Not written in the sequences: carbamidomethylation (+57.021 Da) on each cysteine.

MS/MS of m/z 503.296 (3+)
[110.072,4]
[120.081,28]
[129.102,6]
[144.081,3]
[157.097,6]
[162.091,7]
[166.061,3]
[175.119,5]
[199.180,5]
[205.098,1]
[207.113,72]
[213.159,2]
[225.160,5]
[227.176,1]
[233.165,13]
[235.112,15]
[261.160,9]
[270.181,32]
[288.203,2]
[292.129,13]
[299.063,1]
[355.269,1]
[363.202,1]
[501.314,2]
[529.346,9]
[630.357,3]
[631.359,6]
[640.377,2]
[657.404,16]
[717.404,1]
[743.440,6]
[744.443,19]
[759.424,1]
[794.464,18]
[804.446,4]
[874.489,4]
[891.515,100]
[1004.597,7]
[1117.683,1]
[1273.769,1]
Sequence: SFGVLIPHQGIALR
Probability correct: 99%
Chemical formula: C70H114N20O17; Calculated monoisotopic mass: 1506.8671 Da; Intensity explained: 77%; Source protein: 2-Cys peroxiredoxin BAS1, chloroplastic (LOC100823900, I1IAA5)
Peak annotations:
mz,ion
175.119,y1 +R
288.203,y2 +L
529.346,y5 +GIA
657.404,y6 +Q
794.464,y7 +H
891.515,y8 +P
1004.597,y9 +I
1117.683,y10 +L
1273.769,y12 +GV
292.129,b3 +SFG
640.377,y6-NH3
874.489,y8-NH3
207.113,a2
129.102,internal GV-CO
157.097,internal GV
199.180,internal LI-CO
205.098,internal FG
213.159,internal VL
227.176,internal LI
270.181,internal GVL
110.072,imm H
120.081,imm F

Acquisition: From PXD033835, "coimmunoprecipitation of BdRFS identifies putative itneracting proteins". Sample from Brachypodium distachyon. The sample: material: leaf; health: healthy; extract: co-immunoprecipitation eluate, in-gel trypsin digest. Enzymatic digestion was performed using trypsin. These spectra were measured on Q Exactive HF. Multiply charged fragments may be listed at their singly charged m/z, since the data were charge-deconvoluted.